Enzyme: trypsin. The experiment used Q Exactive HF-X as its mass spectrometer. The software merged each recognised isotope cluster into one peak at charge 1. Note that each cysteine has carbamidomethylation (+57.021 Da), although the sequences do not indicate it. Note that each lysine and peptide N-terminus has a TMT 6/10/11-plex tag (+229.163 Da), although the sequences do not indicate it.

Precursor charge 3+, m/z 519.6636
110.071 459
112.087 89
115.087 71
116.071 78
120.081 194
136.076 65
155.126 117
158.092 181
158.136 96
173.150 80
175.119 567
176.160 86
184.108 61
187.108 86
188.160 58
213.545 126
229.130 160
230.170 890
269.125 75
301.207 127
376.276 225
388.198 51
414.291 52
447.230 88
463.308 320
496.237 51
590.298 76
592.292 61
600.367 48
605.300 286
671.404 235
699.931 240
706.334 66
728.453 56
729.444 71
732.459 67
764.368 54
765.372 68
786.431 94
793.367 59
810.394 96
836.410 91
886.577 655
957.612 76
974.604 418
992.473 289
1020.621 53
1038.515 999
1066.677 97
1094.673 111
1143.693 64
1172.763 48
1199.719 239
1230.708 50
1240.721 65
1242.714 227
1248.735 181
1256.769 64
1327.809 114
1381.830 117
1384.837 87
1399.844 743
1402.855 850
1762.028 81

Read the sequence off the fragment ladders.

With a charge of 3+, the precursor at m/z 519.6636 amounts to 1555.969 Da as a neutral molecule.

y ladder (C-terminus first), start = water + proton (19.018):
y1 376.276: +357.258 = K(+229.16)
y2 463.308: +87.032 = S
y3 600.367: +137.059 = H
y4 671.404: +71.037 = A
y5 786.431: +115.027 = D
y6 1143.693: +357.262 = K(+229.16)
y7 1256.769: +113.076 = L/I
What remains between the final y ion and the whole peptide (MH+)? 300.21 = A with the terminal +229.16

The b-ion series, read from the N-terminus, with a start of 1.007 (one proton):
b1 301.207: +300.200 = A with the terminal +229.16
b2 414.291: +113.084 = L/I
b4 886.577: +472.286 = a gap that could be D + K(+229.16)
b5 957.612: +71.035 = A
b6 1094.673: +137.061 = H
End of the b ladder to MH+ - H2O: 444.29 = a gap that could be K(+229.16) + S

So the match is ALKDAHSK, and its mass works out to 1555.965 Da. The steps do not tell L from I, so the letters chosen there are not shown by the ladders.

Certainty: confident
Peak labels: 110.071: immonium H; 230.170: intact tag; 301.207: b1+; 376.276: y1+; 414.291: b2+; 463.308: y2+; 600.367: y3+; 671.404: y4+; 786.431: y5+; 886.577: b4+; 957.612: b5+; 1066.677: a6+; 1094.673: b6+; 1143.693: y6+; 1256.769: y7+